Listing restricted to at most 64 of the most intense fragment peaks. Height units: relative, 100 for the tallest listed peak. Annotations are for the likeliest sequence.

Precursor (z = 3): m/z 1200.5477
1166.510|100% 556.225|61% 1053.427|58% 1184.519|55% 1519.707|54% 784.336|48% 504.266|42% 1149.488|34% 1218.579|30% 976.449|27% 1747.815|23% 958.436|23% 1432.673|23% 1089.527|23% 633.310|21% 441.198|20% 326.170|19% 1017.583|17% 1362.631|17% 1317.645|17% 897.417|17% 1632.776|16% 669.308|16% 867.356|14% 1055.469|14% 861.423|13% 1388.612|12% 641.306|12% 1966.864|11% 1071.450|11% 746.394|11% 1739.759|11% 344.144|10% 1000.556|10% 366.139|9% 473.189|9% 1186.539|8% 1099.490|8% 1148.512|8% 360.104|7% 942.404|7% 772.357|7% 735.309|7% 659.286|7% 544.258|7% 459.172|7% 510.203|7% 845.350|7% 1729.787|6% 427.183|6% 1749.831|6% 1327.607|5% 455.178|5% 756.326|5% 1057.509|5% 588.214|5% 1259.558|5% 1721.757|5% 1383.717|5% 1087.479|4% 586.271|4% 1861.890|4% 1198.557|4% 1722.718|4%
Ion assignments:
  1166.51 b10-H2O
  556.23 internal-PVEDD
  1053.43 b9-H2O
  1184.52 b10
  1519.71 y13
  504.27 y4
  1218.58 y10
  976.45 y8
  1747.82 y15
  958.44 y8-H2O
  1432.67 y12
  1089.53 y9
  633.31 y5
  441.20 internal-PVED
  326.17 internal-PVE
  1362.63 b12-H2O
  1317.65 y11
  1632.78 y14
  669.31 internal-PVEDDI
  867.36 b7-H2O
  861.42 y7
  641.31 internal-PWDGK(cam)
  1071.45 b9
  746.39 y6
  1739.76 b15
  344.14 internal-VED
  473.19 internal-EDDI
  360.10 internal-EDD
  942.40 b8
  459.17 internal-VEDD
  510.20 b4-H2O
  1729.79 y15-H2O
  1722.72 b15-NH3
Interpretation: EPWDGK(cam)DGELPVEDDIDLSDVELDDLEKDEL
Match probability: 35%
Could also be: EPWDGKD(cam)GELPVEDDIDLSDVELDDLEKDEL (prob. 15%); (cam)-EPWDGKDGELPVEDDIDLSDVELDDLEKDEL (prob. 5%)
The doubt is over which residue is modified.
Neutral mass: 3598.621 Da

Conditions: Species: Mus musculus. The sample: strain: NOD; material: pancreatic islets. The digesting enzyme was trypsin. The instrument used was timsTOF. Where isotope peaks gave a fragment's charge, it was converted to its singly charged m/z.